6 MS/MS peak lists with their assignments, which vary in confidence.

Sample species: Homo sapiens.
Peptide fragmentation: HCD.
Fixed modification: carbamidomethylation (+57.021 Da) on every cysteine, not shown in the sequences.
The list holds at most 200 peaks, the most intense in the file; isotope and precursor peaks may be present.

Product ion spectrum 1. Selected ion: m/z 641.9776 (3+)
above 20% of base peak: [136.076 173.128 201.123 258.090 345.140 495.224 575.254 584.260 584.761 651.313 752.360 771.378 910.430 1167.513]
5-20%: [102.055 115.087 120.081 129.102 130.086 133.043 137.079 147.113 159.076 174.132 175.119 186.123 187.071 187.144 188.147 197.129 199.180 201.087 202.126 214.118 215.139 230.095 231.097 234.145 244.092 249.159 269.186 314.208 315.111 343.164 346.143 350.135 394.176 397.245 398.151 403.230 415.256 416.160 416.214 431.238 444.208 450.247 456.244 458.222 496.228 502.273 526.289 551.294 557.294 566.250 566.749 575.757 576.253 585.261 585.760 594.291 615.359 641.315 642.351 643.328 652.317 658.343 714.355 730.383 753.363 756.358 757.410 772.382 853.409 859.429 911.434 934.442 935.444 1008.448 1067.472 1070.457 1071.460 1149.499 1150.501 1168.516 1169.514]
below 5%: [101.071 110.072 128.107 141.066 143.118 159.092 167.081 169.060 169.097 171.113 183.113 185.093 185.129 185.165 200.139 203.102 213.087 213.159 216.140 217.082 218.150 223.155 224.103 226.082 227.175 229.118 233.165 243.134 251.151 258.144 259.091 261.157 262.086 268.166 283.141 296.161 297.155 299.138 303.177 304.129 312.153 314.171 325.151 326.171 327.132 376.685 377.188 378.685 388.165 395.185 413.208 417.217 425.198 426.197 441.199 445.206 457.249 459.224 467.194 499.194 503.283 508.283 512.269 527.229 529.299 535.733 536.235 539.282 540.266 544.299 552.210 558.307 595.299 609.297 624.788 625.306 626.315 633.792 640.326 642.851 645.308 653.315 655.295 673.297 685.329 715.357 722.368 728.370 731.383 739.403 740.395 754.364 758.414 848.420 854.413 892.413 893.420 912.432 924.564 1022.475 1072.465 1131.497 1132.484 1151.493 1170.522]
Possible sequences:
1. SIITENVPCGTTGVTCSK: confident
Peak identities: 102.055 is immonium E, 129.102 is y1-H2O, 130.086 is y1-NH3, 133.043 is immonium C(cam), 141.066 is internal-GT-H2O, 147.113 is y1, 159.076 is internal-GT, 173.128 is a2, 174.132 is a2 iso1, 183.113 is b2-H2O, 185.093 is internal-TT-H2O, 186.123 is internal-NV-CO, 187.144 is internal-IT-CO, 188.147 is internal-IT-CO iso1, 197.129 is internal-VP, 199.180 is internal-II-CO, 201.123 is b2, 202.126 is b2 iso1, 203.102 is internal-TT, 213.087 is internal-TE-H2O, 214.118 is internal-NV, 215.139 is internal-IT, 216.140 is internal-IT iso1, 226.082 is internal-EN-H2O, 227.175 is internal-II, 230.095 is internal-PC-CO, 231.097 is internal-TE, 234.145 is y2, 244.092 is internal-EN, 258.090 is internal-PC, 258.144 is internal-TGV, 259.091 is internal-PC iso1, 262.086 is internal-TC, 314.208 is b3, 315.111 is internal-PCG, 325.151 is internal-ENV-H2O, 327.132 is internal-TEN-H2O, 343.164 is internal-ENV, 345.140 is internal-TEN, 346.143 is internal-TEN iso1, 376.685 is y7++, 377.188 is y7++ iso1, 394.176 is y3, 397.245 is b4-H2O, 415.256 is b4, 416.160 is internal-PCGT, 444.208 is internal-TENV, 458.222 is internal-ITEN, 459.224 is internal-ITEN iso1, 495.224 is y4, 496.228 is y4 iso1, 526.289 is b5-H2O, 535.733 is y10++, 536.235 is y10++ iso1, 544.299 is b5, 575.254 is y11-H2O++, 575.757 is y11-H2O++ iso1, 576.253 is y11-H2O++ iso2, 584.260 is y11++, 584.761 is y11++ iso1, 585.261 is y11++ iso2, 585.760 is y11++ iso3, 594.291 is y5, 595.299 is y5 iso1, 624.788 is y12-H2O++, 633.792 is y12++, 640.326 is b6-H2O, 651.313 is y6, 652.317 is y6 iso1, 653.315 is y6 iso2, 658.343 is b6, 739.403 is b7-H2O, 752.360 is y7, 753.363 is y7 iso1, 754.364 is y7 iso2, 757.410 is b7, 758.414 is b7 iso1, 853.409 is y8, 854.413 is y8 iso1, 892.413 is y9-H2O, 893.420 is y9-H2O iso1, 910.430 is y9, 911.434 is y9 iso1, 912.432 is y9 iso2, 1070.457 is y10, 1071.460 is y10 iso1, 1072.465 is y10 iso2, 1149.499 is y11-H2O, 1150.501 is y11-H2O iso1, 1167.513 is y11, 1168.516 is y11 iso1, 1169.514 is y11 iso2, 1170.522 is y11 iso3
Likely interfering peptide: EGYYGYTGAFR, charge 2, m/z 642.29; its peaks: 175.119 is y1, 187.071 is b2, 350.135 is b3, 450.247 is y4, 551.294 is y5, 714.355 is y6, 771.378 is y7, 934.442 is y8

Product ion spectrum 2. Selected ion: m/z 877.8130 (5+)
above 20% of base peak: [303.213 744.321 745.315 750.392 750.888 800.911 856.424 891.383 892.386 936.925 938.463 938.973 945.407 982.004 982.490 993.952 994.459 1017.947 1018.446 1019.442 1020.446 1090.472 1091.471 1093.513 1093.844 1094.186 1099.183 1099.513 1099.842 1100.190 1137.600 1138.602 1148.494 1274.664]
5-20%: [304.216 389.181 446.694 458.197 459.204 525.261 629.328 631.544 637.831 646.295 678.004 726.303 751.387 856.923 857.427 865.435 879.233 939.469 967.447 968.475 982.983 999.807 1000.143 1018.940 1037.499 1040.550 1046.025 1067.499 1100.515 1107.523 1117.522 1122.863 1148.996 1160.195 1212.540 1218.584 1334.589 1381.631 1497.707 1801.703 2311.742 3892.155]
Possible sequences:
1. KYSSDYFQAPSDYRYYPYQSFQTPQHPSFLFQDKR: probable
Peak identities: 303.213 is y2, 304.216 is y2 iso1, 389.181 is internal-PYQ, 629.328 is y10-NH3++, 637.831 is y10++, 646.295 is internal-YRYY, 726.303 is b6-H2O, 744.321 is b6, 750.392 is y12++, 750.888 is y12++ iso1, 751.387 is y12++ iso2, 800.911 is y13++, 856.424 is y14-NH3++, 856.923 is y14-NH3++ iso1, 857.427 is y14-NH3++ iso2, 891.383 is b7, 892.386 is b7 iso1, 938.463 is y15++, 938.973 is y15++ iso1, 939.469 is y15++ iso2, 982.004 is y16++, 1017.947 is b16++, 1018.446 is b16++ iso1, 1018.940 is b16++ iso2, 1037.499 is y17-NH3++, 1040.550 is y8, 1046.025 is y17++, 1090.472 is b9, 1091.471 is b9 iso1, 1099.183 is y26+++, 1099.513 is y26+++ iso1, 1099.842 is y26+++ iso2, 1122.863 is y27+++, 1137.600 is y9, 1138.602 is y9 iso1, 1274.664 is y10

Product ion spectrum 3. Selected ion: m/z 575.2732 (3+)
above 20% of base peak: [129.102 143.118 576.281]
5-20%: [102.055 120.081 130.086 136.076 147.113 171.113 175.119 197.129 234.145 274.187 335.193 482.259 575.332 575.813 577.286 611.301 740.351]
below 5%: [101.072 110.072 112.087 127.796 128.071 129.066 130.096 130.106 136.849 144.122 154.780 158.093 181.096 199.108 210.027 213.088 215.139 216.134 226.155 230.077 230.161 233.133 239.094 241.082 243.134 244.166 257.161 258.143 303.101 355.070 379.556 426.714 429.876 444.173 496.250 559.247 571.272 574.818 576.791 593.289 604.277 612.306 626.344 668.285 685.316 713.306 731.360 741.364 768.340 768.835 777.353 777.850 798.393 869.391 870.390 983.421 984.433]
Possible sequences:
1. AVKPTEN(deam)NEEEFTSK: probable
2. AVKPTENN(deam)EEEFTSK: unlikely
The doubt is over which residue is modified.
Peak identities for the first candidate: 102.055 is immonium E, 120.081 is immonium F, 129.102 is y1-H2O, 130.086 is y1-NH3, 130.106 is y1-H2O iso1, 143.118 is a2, 144.122 is a2 iso1, 147.113 is y1, 171.113 is b2, 181.096 is internal-PT-H2O, 199.108 is internal-PT, 216.134 is y2-H2O, 226.155 is internal-KP, 230.077 is internal-N(deam)N, 234.145 is y2, 335.193 is y3, 482.259 is y4, 593.289 is y5-H2O, 611.301 is y5, 612.306 is y5 iso1, 626.344 is b6, 713.306 is y12++, 740.351 is y6, 741.364 is b7, 768.340 is y13-H2O++, 768.835 is y13-NH3++, 777.353 is y13++, 777.850 is y13++ iso1, 869.391 is y7, 870.390 is y7 iso1, 983.421 is y8, 984.433 is y8 iso1

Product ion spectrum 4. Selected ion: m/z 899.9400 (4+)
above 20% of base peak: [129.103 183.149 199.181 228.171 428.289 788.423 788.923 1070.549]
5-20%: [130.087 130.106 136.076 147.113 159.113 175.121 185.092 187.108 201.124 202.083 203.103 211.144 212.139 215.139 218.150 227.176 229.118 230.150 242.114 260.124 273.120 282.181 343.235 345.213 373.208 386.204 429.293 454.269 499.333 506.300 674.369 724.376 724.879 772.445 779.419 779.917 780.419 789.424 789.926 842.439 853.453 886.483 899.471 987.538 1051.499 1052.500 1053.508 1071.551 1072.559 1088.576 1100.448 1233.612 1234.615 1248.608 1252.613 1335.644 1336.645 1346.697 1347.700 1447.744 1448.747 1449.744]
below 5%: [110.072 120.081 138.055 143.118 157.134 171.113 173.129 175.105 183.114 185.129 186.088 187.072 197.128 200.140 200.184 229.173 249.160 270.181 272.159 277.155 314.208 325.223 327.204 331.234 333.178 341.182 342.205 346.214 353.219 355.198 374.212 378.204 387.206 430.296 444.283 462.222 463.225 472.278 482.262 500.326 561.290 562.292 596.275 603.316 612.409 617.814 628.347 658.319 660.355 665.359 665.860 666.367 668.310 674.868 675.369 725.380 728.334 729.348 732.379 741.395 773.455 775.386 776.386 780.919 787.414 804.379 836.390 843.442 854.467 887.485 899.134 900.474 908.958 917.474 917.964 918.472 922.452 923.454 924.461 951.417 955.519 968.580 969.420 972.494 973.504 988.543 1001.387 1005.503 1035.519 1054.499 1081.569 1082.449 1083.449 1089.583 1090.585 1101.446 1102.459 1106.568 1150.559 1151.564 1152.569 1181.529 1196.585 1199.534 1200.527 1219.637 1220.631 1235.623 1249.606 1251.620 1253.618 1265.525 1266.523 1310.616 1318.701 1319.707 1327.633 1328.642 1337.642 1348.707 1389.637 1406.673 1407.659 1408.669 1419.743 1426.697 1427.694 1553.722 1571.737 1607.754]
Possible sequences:
1. FVMGVNHEKYDN(deam)SLKIISNASCTTNCLAPLAK: unlikely
2. FVMGVN(deam)HEKYDNSLKIISNASCTTNCLAPLAK: unlikely
3. FVMGVNHEKYDNSLKIISN(deam)ASCTTNCLAPLAK: unlikely
4. FVMGVNHEKYDNSLKIISNASCTTNCLAPLAK at M+1: unlikely
Peak identities for the first candidate: 110.072 is immonium H, 120.081 is immonium F, 129.103 is y1-H2O, 130.087 is y1-NH3, 130.106 is y1-H2O iso1, 136.076 is immonium Y, 147.113 is y1, 200.140 is y2-H2O, 201.124 is y2-NH3, 218.150 is y2, 273.120 is internal-SNA, 282.181 is internal-LAP, 314.208 is y3-NH3, 331.234 is y3, 353.219 is internal-APLA, 386.204 is internal-ISNA, 387.206 is internal-VMGV, 428.289 is y4, 429.293 is y4 iso1, 430.296 is y4 iso2, 612.409 is y6, 772.445 is y7, 773.455 is y7 iso1, 804.379 is y15++, 886.483 is y8, 887.485 is y8 iso1, 908.958 is y17-NH3++, 917.474 is y17++, 972.494 is y18-H2O++, 987.538 is y9, 988.543 is y9 iso1, 1081.569 is y20++, 1088.576 is y10, 1089.583 is y10 iso1, 1090.585 is y10 iso2, 1150.559 is y31+++, 1196.585 is y22++, 1248.608 is y11, 1249.606 is y11 iso1, 1335.644 is y12, 1336.645 is y12 iso1, 1337.642 is y12 iso2, 1389.637 is y13-NH3, 1406.673 is y13, 1607.754 is y15

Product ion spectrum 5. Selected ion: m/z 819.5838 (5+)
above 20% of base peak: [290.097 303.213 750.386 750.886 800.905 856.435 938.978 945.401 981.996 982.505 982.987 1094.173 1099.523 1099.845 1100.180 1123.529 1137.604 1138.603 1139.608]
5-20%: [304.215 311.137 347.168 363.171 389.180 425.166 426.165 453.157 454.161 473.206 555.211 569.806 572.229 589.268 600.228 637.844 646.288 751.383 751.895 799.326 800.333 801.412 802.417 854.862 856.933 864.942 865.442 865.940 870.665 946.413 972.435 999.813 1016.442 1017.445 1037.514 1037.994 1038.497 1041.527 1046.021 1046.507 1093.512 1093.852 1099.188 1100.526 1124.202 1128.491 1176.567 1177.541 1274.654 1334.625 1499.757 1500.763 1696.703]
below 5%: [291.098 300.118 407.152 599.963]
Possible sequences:
1. SSDYFQAPSDYRYYPYQSFQTPQHPSFLFQDKR: probable
Peak identities: 290.097 is b3, 291.098 is b3 iso1, 300.118 is internal-PSD, 303.213 is y2, 304.215 is y2 iso1, 311.137 is internal-YF, 347.168 is internal-FQA, 389.180 is internal-PYQ, 425.166 is a4, 426.165 is internal-DYF, 453.157 is b4, 454.161 is b4 iso1, 600.228 is b5, 637.844 is y10++, 750.386 is y12++, 750.886 is y12++ iso1, 751.383 is y12++ iso2, 799.326 is b7, 800.905 is y13++, 801.412 is y13++ iso1, 856.435 is y14-NH3++, 856.933 is y14-NH3++ iso1, 864.942 is y14++, 865.442 is y14++ iso1, 865.940 is y14++ iso2, 981.996 is y16++, 982.505 is y16++ iso1, 1037.514 is y17-NH3++, 1046.021 is y17++, 1099.188 is y26+++, 1099.523 is y26+++ iso1, 1137.604 is y9, 1138.603 is y9 iso1, 1139.608 is y9 iso2, 1274.654 is y10, 1499.757 is y12, 1500.763 is y12 iso1

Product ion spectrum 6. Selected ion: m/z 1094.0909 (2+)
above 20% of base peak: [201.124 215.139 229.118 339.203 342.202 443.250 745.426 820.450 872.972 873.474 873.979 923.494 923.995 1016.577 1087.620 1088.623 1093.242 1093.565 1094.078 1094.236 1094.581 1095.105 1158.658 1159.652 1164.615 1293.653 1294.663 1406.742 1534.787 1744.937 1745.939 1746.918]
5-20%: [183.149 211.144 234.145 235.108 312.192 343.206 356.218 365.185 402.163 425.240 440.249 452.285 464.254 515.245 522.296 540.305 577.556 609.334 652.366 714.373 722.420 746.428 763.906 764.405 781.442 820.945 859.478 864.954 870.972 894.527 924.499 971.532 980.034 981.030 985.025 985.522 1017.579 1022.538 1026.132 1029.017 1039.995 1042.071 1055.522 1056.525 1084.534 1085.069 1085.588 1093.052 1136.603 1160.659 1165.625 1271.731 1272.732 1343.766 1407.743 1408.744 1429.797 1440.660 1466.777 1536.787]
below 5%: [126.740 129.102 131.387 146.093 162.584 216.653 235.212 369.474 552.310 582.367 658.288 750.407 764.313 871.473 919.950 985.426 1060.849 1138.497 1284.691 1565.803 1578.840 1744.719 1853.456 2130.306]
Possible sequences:
1. DILTPIQIEAAYHLGPHVIS: confident
Peak identities: 183.149 is internal-PI-CO, 201.124 is a2, 211.144 is internal-PI, 215.139 is internal-LT, 229.118 is b2, 235.108 is internal-AY, 312.192 is internal-LTP, 339.203 is internal-PIQ, 342.202 is b3, 343.206 is b3 iso1, 425.240 is b4-H2O, 440.249 is internal-TPIQ, 443.250 is b4, 452.285 is internal-PIQI, 522.296 is b5-H2O, 540.305 is b5, 552.310 is y5, 609.334 is y6, 652.366 is internal-PIQIEA, 722.420 is y7, 781.442 is b7, 859.478 is y8, 872.972 is y16++, 873.474 is y16++ iso1, 873.979 is y16++ iso2, 894.527 is b8, 923.494 is y17++, 923.995 is y17++ iso1, 924.499 is y17++ iso2, 971.532 is y18-NH3++, 980.034 is y18++, 985.025 is b18++, 985.522 is b18++ iso1, 1022.538 is y9, 1085.588 is p-NH3++, 1164.615 is y11, 1165.625 is y11 iso1, 1293.653 is y12, 1294.663 is y12 iso1, 1406.742 is y13, 1407.743 is y13 iso1, 1408.744 is y13 iso2, 1534.787 is y14, 1578.840 is b14, 1744.937 is y16, 1745.939 is y16 iso1